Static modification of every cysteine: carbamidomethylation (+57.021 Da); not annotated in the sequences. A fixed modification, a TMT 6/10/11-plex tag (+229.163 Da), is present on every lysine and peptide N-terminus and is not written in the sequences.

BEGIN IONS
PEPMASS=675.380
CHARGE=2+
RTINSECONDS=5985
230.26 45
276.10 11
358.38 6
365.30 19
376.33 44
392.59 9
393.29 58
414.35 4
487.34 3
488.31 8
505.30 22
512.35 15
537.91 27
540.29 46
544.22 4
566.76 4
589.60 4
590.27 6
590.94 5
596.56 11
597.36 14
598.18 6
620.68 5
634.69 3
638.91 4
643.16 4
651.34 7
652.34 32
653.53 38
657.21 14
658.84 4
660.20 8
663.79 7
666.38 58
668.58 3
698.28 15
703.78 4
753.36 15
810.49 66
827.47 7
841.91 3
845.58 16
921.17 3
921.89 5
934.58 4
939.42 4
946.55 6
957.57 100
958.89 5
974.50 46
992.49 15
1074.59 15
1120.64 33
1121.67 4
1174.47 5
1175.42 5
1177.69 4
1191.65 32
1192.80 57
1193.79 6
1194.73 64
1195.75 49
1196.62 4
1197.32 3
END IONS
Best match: YFGTFEK (99%)
Mods: only the fixed ones; Matched intensity: 52%; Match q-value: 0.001; Source protein: superoxide dismutase (PAPYR_9080, A0ABQ8UBS5); Location: 492-498; Protein's organism: Paratrimastix pyriformis; Neutral mass: 1348.745 Da; Peptide ends: one end was not made by the enzyme; Residues the ladder does not order: none
Annotated peaks: y1 376.33; y2 505.30; y3 652.34; y4 753.36; y5 810.49; y6 957.57; b1 393.29; b2 540.29; b3 597.36; b4 698.28; b5 845.58; b6 974.50; y1-H2O 358.38; y2-H2O 487.34; y2-NH3 488.31; b5-H2O 827.47; a1 365.30; a2 512.35; a6 946.55; precursor-H2O^2+ 666.38; b3 13C 598.18

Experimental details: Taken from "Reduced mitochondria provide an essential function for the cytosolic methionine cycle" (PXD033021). Organism: Paratrimastix pyriformis. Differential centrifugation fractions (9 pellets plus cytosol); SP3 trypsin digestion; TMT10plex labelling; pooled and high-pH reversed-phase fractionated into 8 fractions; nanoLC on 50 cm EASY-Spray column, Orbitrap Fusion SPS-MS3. Experimental condition: material: cells; tmt channels: differential centrifugation subcellular fractions (LOPIT). The peptides result from digestion with trypsin. Note that the data were acquired on Orbitrap Fusion with CID fragmentation. Fragment tolerance: 0.5 m/z.